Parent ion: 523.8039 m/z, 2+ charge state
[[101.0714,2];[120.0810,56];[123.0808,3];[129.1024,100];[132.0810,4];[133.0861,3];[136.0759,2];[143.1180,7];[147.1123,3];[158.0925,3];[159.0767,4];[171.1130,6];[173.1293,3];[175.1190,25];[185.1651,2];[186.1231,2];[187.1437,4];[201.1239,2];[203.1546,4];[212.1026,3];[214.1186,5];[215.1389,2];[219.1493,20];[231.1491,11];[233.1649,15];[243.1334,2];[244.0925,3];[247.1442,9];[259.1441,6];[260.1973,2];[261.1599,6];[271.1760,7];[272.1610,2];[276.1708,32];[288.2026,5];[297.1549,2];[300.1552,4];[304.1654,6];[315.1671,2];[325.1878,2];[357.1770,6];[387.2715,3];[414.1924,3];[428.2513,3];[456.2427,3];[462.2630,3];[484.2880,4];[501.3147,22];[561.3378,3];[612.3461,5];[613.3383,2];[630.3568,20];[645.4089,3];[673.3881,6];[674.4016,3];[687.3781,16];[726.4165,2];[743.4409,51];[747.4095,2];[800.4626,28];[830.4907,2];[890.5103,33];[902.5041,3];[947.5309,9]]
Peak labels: y1+ = 175.1190, y2+ = 288.2026, y3+ = 387.2715, y4+ = 501.3147, y5+ = 630.3568, y6+ = 743.4409, y7+ = 890.5103, b2+ = 304.1654, y1-NH3+ = 158.0925, y2-NH3+ = 271.1760, y4-NH3+ = 484.2880, y5-H2O+ = 612.3461, y6-NH3+ = 726.4165, a1+ = 129.1024, a2+ = 276.1708, int. NV-CO = 186.1231, int. NV = 214.1186, int. LE-CO = 215.1389, int. FL-CO = 233.1649, int. LE = 243.1334, int. EN = 244.0925, int. FL = 261.1599, int. LEN = 357.1770, int. LENV = 456.2427, immonium F = 120.0810
First choice: [Carbamidomethyl]-VFLENVIR, 0.75

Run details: Species in the dataset: Mycobacterium tuberculosis and Homo sapiens. Conditions of this sample: extract: FASP tryptic digest. Digestion was done with trypsin. Which instrument and fragmentation? Q Exactive and HCD.